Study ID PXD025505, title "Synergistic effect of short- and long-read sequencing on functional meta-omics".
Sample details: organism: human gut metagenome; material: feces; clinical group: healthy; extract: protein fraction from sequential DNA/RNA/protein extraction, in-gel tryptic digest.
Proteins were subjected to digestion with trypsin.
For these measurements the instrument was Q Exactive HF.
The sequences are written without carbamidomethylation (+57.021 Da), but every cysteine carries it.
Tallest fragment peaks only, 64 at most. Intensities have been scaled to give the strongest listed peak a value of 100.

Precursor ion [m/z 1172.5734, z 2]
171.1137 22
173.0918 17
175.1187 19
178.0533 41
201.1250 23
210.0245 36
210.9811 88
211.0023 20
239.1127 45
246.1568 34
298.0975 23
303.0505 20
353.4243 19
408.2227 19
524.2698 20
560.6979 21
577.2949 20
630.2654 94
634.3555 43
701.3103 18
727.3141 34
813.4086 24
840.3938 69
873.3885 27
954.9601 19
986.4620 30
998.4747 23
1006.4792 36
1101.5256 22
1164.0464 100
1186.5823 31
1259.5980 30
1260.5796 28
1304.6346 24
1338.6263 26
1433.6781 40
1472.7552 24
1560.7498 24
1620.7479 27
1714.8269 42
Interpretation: HTCGGTLIASNFVLTAAHCISN
Reliability: 90%
Calculated monoisotopic mass: 2343.1100 Da
Mass error: +9.5 ppm
Matched intensity: 51%
Observed mass: 2343.132 Da
Order not shown by the fragments: H1-T2, C3-L7, N11-F12, T15-A16, H18-C19, I20-N22
Fragment ions: int TA = 173.0918, int IS = 201.1250, b2 = 239.1127, int HC = 298.0975, y5 = 630.2654, y6 = 701.3103, b7 = 727.3141, b16-H2O++ = 813.4086, b8 = 840.3938, y8 = 873.3885, y9 = 986.4620, b10 = 998.4747, b19++ = 1006.4792, prec-NH3++ = 1164.0464, b12 = 1259.5980, y13 = 1433.6781, b17 = 1714.8269